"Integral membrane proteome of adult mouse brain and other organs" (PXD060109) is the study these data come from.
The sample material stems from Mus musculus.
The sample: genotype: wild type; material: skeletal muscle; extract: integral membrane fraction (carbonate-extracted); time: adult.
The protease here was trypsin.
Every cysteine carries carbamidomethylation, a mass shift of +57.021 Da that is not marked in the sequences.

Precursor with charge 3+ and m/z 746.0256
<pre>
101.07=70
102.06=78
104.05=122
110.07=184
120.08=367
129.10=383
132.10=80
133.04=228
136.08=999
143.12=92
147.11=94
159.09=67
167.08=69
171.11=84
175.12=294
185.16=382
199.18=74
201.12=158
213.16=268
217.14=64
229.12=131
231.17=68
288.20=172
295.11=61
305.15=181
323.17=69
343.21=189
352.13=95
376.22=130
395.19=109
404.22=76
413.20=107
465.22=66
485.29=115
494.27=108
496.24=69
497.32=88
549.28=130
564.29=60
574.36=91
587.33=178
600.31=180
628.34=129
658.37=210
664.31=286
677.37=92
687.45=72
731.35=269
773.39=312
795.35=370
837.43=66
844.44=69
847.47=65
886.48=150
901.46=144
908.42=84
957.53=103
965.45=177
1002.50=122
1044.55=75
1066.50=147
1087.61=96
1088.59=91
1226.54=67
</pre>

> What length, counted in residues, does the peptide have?
Peptide length = 19 residues.

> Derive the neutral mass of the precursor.
That works out to 2235.055 Da: (m/z − 1.00728) × 3.

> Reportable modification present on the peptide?
Yes, the peptide has oxidation on M17.

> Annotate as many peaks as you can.
104.05 Imm-M
133.04 Imm-C(cam)
136.08 Imm-Y
175.12 y1
185.16 a2
213.16 b2
288.20 y2
352.13 int. YMG
376.22 b3
465.22 int. YMGL
485.29 y4-64
549.28 y4
564.29 b5
600.31 y5-64
664.31 y5
677.37 b6
731.35 y6-64
795.35 y6
844.44 y7-64
847.47 b8
901.46 y8-64
908.42 y7
965.45 y8
1002.50 y9-64
1066.50 y9
1226.54 y10

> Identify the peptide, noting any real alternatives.
  LVYMGLLGYCTGLMDNM[+15.9949]LR | very high

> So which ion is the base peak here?
It is Imm-Y at m/z 136.08: the immonium ion of tyrosine.

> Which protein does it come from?
NADH dehydrogenase [ubiquinone] 1 subunit C2 (Ndufc2, Q9CQ54), residues 31 to 49.

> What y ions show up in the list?
y1, y2, y4, y5, y6, y7, y8, y9 and y10.

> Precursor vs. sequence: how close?
Theoretical m/z = 746.0260, thus error = -0.5 ppm.